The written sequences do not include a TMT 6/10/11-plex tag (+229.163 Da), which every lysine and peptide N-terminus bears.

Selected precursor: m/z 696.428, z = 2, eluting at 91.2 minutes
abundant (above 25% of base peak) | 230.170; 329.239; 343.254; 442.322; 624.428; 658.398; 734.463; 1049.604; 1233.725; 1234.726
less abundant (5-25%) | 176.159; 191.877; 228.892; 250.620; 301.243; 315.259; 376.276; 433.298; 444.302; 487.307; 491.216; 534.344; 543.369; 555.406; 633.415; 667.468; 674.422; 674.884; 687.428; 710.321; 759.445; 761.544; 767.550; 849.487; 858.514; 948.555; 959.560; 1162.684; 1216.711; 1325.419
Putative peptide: ITVDTVTGK
Match confidence: very strong
Also possible: none
Formula: C56[13C]8H112N12[15N]2O19
Theoretical neutral mass: 1390.8437 Da
Matched intensity: 48%
Bond coverage: 8 of 8
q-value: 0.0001
Neutral mass: 1390.841 Da
Order taken from the database: none
Peak assignments: {"cleaved tag": 230.170, "a1+": 315.259, "b1+": 343.254, "y1+": 376.276, "y2+": 433.298, "b2+": 444.302, "y3+": 534.344, "b3+": 543.369, "y4+": 633.415, "b4+": 658.398, "prec-H2O++": 687.428, "y5+": 734.463, "b5+": 759.445, "y6+": 849.487, "b6+": 858.514, "y7+": 948.555, "b7+": 959.560, "y8+": 1049.604}

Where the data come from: Derived from Lacticaseibacillus rhamnosus. The study compares the proteomes of naturally secreted extracellular vesicles (EVs) and artificially generated cell-derived vesicles (CDVs) from a water kefir isolate of Lactobacillus rhamnosus. The vesicle types were also compared in antioxidant and anti-inflammatory cell assays. Six samples were TMT 6-plex labelled and pooled into one LC-MS/MS run. Experimental condition: strain: BS-Pro-8 (KCTC 15876BP); material: bacterial vesicles (extracellular vesicles and cell-derived vesicles, pooled); method: TMT 6-plex, nano-LC C18, Orbitrap Exploris 480; tmt channels: extracellular vesicles and cell-derived vesicles. Protease: trypsin. Acquired with HCD fragmentation.